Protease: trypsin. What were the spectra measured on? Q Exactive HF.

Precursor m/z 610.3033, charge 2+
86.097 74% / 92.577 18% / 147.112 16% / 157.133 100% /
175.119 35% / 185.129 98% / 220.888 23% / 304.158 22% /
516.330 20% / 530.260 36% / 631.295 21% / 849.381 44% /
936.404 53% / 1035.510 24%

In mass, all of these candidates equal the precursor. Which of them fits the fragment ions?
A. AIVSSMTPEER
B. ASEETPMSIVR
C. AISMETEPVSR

Which one? A, AIVSSMTPEER. Matched ions (b and y): 7 for A, 1 for B and 2 for C.

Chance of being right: 0.99
Assigned peaks: 86.097 imm L/I; 157.133 a2; 175.119 y1; 185.129 b2; 304.158 y2; 530.260 y4; 631.295 y5; 849.381 y7; 936.404 y8